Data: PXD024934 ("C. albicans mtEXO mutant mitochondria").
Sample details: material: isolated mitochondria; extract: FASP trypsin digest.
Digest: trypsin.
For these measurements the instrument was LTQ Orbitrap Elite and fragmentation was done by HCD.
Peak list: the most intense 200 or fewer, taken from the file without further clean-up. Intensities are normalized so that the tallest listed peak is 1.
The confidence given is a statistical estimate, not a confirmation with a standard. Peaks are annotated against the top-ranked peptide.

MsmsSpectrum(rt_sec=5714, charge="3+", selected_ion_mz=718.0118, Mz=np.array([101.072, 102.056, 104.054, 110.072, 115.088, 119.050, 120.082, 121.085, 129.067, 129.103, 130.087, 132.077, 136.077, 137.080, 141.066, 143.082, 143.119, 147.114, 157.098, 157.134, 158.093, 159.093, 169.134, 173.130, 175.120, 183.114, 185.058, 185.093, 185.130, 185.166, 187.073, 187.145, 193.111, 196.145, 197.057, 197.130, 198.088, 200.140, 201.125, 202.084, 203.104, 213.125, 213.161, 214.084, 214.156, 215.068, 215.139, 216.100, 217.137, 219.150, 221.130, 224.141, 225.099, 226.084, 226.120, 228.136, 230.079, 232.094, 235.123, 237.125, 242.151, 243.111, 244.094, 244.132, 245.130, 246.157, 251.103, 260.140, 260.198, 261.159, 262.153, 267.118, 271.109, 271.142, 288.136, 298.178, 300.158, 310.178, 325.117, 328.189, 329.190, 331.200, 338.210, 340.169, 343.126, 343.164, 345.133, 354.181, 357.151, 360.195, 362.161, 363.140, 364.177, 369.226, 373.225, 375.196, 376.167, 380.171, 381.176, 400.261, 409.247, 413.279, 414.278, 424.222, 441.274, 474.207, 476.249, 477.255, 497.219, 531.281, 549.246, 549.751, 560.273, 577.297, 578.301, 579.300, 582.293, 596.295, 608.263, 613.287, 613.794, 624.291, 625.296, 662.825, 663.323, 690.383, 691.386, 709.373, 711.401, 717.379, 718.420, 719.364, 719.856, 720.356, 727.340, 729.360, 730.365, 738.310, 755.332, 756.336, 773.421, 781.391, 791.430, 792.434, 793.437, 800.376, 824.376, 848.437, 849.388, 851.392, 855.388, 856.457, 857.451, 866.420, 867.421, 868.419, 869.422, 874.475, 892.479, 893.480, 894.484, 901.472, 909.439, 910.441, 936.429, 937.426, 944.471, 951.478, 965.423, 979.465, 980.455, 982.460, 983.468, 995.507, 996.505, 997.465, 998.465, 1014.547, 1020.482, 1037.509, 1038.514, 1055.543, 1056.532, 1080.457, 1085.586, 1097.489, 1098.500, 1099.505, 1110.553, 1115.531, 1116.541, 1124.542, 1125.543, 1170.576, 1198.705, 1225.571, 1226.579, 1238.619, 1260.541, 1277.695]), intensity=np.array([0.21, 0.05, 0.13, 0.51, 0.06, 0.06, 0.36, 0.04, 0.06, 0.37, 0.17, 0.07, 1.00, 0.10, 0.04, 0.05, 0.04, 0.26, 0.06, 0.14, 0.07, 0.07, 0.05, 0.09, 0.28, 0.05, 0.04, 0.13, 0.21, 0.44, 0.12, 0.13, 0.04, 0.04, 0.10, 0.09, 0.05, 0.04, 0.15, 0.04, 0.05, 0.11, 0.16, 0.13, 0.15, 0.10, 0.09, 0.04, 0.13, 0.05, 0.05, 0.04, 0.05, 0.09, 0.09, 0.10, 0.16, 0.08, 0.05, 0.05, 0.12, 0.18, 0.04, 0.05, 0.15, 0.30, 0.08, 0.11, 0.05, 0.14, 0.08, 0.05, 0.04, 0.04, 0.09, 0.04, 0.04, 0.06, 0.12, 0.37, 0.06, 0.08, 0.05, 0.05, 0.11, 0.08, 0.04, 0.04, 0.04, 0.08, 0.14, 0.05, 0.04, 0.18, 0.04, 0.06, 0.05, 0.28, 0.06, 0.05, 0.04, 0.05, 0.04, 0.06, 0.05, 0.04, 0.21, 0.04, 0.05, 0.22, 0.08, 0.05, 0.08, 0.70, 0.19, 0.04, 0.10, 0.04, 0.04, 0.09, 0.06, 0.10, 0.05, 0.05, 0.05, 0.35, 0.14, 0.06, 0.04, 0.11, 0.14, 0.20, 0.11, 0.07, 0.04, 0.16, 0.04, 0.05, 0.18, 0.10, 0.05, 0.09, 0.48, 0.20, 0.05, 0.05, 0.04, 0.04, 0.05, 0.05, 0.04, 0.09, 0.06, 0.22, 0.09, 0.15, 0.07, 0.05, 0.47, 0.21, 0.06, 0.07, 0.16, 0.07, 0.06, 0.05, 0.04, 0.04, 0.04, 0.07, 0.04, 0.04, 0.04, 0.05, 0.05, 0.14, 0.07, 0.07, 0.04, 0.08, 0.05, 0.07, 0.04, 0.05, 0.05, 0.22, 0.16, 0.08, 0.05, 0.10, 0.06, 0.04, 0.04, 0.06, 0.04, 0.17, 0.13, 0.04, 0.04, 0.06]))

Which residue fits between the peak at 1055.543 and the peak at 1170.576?
Difference 115.033, in line with aspartate (D) (residue mass 115.027).

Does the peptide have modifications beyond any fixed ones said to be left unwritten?
None.

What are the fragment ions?
175.12: y1
246.16: y2
476.25: y4
577.30: y5
690.38: y6
791.43: y7
892.48: y8
1055.54: y9
1170.58: y10
243.11: b2
380.17: b3
624.29: b5
755.33: b6
868.42: b7
982.46: b8
1097.49: b9
549.25: b9(2+)
158.09: y1-17
560.27: y5-17
773.42: y7-18
874.48: y8-18
225.10: b2-18
226.08: b2-17
362.16: b3-18
363.14: b3-17
738.31: b6-17
851.39: b7-17
1080.46: b9-17
980.46: b17-18(2+)
596.30: a5
727.34: a6
185.09: int. TT-18
187.15: int. TL-28
197.13: int. TL-18
200.14: int. LN-28
202.08: int. ND-28
203.10: int. TT
215.14: int. TL
217.14: int. PF-28
228.14: int. LN
230.08: int. ND
245.13: int. PF
343.16: int. LND
474.21: int. MLND
101.07: imm. Q
102.06: imm. E
104.05: imm. M
110.07: imm. H
120.08: imm. F
136.08: imm. Y
121.09: imm. F iso1
137.08: imm. Y iso1
381.18: b3 iso1
477.26: y4 iso1
549.75: b9(2+) iso1
578.30: y5 iso1
579.30: y5 iso2
625.30: b5 iso1
691.39: y6 iso1
756.34: b6 iso1
792.43: y7 iso1
793.44: y7 iso2
869.42: b7 iso1
893.48: y8 iso1
894.48: y8 iso2
983.47: b8 iso1
1098.50: b9 iso1
1099.51: b9 iso2

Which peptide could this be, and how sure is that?
1. NQHPFMLNDYTTLTTEAR	0.99